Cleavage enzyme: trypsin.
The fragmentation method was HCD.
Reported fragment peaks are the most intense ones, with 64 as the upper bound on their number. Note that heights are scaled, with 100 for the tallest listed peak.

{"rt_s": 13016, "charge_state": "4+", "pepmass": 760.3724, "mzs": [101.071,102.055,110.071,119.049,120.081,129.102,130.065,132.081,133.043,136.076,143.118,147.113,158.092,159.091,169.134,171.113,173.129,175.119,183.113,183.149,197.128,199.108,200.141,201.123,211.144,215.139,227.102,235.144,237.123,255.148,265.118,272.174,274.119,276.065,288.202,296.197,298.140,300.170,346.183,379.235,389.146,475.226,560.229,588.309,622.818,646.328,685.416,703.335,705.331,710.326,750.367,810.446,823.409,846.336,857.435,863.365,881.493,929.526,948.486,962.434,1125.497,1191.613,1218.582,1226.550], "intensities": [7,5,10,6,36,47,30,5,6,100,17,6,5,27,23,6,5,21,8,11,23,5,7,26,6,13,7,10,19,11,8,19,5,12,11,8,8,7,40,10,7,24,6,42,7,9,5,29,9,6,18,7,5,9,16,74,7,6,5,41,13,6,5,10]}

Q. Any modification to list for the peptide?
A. Modified: yes (carbamidomethylation on C19).

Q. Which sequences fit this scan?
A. WLKKEPEAFDWSPVVTYVC[Carbamidomethyl]DLEGNR (confidence 99%)

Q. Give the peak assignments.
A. immonium E 102.055, immonium F 120.081, immonium C(cam) 133.043, immonium Y 136.076, y1-NH3 158.092, immonium W 159.091, int PV-CO 169.134, int VT-CO 173.129, y1 175.119, int VT-H2O 183.113, int PV 197.128, int EP-CO 199.108, int VT 201.123, int EP 227.102, int TY-CO 237.123, int TY 265.118, a2 272.174, int WS 274.119, int C[Carbamidomethyl]D 276.065, int PVV 296.197, int PEA 298.140, b2 300.170, y3 346.183, int DWS 389.146, y4 475.226, y5 588.309, b10++ 622.818, y6 703.335, b12-H2O++ 750.367, y7-NH3 846.336, b14++ 857.435, y7 863.365, b16-H2O++ 948.486, y8 962.434, y9 1125.497, y10 1226.550